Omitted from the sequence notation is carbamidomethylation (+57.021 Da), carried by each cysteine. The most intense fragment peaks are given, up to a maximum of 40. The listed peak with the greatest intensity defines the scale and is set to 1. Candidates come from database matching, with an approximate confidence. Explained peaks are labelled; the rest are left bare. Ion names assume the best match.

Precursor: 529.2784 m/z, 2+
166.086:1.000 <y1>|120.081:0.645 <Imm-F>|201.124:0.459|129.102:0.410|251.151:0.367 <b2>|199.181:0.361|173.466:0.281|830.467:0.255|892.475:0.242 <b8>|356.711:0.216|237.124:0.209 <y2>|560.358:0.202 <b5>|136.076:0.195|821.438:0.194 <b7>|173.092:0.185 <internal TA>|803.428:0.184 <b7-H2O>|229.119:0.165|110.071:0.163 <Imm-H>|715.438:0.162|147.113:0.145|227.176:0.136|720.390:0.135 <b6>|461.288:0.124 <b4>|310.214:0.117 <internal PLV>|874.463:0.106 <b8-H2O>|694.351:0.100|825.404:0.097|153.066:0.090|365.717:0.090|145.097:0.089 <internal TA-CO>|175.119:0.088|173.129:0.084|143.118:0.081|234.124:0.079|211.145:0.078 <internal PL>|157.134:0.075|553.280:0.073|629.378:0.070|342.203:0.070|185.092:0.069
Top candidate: LHPLVCTAF, probability 85%; or IHPLVCTAF, probability 10%
The sequence fits with Ile and with Leu.
Modified residues: only the fixed ones | Molecular formula: C49H76N12O12S | Calculated mass: 1056.5426 Da | Precursor error: -0.4 ppm | Share of listed intensity explained: 51% | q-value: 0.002 | Measured neutral mass: 1056.542 Da | Residues the ladder does not order: L1-H2, P3-L4

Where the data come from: Enzyme used for proteolysis: trypsin. Acquired on Orbitrap Fusion with HCD.